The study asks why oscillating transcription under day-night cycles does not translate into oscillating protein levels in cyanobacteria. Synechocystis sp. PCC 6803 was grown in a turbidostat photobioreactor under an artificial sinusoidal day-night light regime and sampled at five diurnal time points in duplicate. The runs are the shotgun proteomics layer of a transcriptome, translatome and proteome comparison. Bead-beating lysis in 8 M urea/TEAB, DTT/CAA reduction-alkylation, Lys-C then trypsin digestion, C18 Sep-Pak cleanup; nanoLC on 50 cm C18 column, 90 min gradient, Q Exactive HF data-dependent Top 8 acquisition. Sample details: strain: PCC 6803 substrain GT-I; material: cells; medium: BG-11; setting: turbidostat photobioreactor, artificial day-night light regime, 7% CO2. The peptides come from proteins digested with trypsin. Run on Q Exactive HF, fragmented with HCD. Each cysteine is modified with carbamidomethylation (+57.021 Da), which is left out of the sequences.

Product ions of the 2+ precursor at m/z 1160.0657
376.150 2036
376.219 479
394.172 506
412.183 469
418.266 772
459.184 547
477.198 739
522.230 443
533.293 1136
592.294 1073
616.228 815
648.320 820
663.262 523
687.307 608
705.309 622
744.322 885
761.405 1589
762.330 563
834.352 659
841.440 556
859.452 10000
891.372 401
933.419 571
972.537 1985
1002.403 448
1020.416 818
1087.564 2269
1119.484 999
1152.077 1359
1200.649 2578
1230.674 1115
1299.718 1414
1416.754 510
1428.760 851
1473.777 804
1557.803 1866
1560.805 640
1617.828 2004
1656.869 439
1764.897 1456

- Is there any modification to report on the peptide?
  Yes. Mods: deamidation on N1.

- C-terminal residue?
  K = lysine.

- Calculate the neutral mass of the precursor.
  Mass (neutral) 2318.117 Da, computed as (m/z − 1.00728) × 2.

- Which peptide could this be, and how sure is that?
  N(deam)APYDTVEEVLDIPGLSETQK
Match confidence: 0.98

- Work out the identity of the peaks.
  376.150 int PYD, 376.219 y3, 477.198 int PYDT, 592.294 y5, 663.262 b6, 705.309 int PYDTVE, 744.322 b7-18, 762.330 b7, 841.440 y8-18, 859.452 y8, 891.372 b8, 972.537 y9, 1002.403 b9-18, 1020.416 b9, 1087.564 y10, 1119.484 b10, 1200.649 y11, 1299.718 y12, 1428.760 y13, 1557.803 y14, 1656.869 y15

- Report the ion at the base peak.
  m/z 859.452 corresponds to y8, i.e. the last 8 residues (PGLSETQK), charge 1+.

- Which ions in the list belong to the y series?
  y3, y5, y8, y9, y10, y11, y12, y13, y14 and y15.

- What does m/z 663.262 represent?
  m/z 663.262 is labelled b6, which refers to the first 6 residues (NAPYDT), charge 1+.

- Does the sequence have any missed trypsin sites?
  No, none.